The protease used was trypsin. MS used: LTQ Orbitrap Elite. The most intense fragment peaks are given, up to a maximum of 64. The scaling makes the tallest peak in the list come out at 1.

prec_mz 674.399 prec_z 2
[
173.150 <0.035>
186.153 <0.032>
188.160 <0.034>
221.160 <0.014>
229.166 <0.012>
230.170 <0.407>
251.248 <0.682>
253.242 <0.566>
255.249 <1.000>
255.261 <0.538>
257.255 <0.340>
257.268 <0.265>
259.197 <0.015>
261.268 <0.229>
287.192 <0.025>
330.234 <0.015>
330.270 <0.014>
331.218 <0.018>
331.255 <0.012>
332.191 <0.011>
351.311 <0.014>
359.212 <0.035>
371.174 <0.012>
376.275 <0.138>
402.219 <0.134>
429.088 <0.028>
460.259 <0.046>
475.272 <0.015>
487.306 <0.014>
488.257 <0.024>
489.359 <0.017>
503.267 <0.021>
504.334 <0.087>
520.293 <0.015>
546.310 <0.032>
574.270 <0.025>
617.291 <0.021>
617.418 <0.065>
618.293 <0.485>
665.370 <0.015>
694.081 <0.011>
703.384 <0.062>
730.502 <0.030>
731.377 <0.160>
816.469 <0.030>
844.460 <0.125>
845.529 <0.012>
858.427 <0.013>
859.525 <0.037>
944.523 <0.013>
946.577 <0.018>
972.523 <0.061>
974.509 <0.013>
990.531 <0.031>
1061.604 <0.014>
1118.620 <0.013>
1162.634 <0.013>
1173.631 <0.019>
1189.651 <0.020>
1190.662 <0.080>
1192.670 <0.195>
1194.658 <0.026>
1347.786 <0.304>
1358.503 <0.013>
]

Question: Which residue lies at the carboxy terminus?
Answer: K, that is, lysine.

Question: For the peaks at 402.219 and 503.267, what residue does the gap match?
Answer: Delta = 101.048; match: threonine (T) (residue mass 101.048).

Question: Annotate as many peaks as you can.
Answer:
| m/z | ion |
|---|---|
| 376.275 | y1+ +K(+229.16) |
| 504.334 | y2+ +Q |
| 617.418 | y3+ +L |
| 730.502 | y4+ +L |
| 845.529 | y5+ +D |
| 946.577 | y6+ +T |
| 1061.604 | y7+ +D |
| 287.192 | b1+ +(+229.16)-G |
| 402.219 | b2+ +D |
| 503.267 | b3+ +T |
| 618.293 | b4+ +D |
| 731.377 | b5+ +L |
| 844.460 | b6+ +L |
| 972.523 | b7+ +Q |
| 487.306 | y2-NH3+ |
| 259.197 | a1+ |
| 475.272 | a3+ |
| 703.384 | a5+ |
| 816.469 | a6+ |
| 944.523 | a7+ |
| 1347.786 | parent+ |
| 230.170 | intact tag |

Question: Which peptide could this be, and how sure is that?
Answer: (+229.16)-GDTDLLQK(+229.16)
Confidence: 99%